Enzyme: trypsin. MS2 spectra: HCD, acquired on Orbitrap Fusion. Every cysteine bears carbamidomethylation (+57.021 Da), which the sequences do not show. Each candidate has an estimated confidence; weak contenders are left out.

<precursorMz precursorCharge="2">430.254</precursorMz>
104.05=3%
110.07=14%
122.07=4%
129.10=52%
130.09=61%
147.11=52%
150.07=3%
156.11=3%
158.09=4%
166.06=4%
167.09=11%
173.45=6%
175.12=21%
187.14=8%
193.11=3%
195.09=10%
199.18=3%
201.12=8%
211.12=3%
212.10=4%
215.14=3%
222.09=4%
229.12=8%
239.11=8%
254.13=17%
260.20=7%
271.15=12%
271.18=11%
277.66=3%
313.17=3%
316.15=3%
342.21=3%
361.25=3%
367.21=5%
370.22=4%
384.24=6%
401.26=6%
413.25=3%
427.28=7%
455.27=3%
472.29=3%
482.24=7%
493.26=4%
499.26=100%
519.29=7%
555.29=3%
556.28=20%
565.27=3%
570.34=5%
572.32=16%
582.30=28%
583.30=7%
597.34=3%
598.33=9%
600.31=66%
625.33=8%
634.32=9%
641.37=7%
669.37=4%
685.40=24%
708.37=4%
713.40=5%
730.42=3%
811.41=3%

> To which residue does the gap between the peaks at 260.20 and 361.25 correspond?
Here the gap is 101.05, a match for threonine (T) with its residue mass of 101.05.

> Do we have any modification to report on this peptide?
None.

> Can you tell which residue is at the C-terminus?
K (lysine).

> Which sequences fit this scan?
NRLDTIK
Assignment confidence: 99%

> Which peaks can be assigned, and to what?
y1-H2O 129.10, y1-NH3 130.09, y1 147.11, internal-TI-CO 187.14, internal-LD-CO 201.12, internal-TI 215.14, internal-LD 229.12, b2-NH3 254.13, y2 260.20, b2 271.15, y3 361.25, b3-NH3 367.21, b3 384.24, b4-NH3 482.24, b4 499.26, a5 572.32, b5-H2O 582.30, b5 600.31, a6 685.40, b6 713.40

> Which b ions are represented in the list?
b2, b3, b4, b5 and b6.

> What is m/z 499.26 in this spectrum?
It is b4 at m/z 499.26: the first 4 residues (NRLD), charge 1+.

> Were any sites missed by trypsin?
Number missed: 1, directly after R2.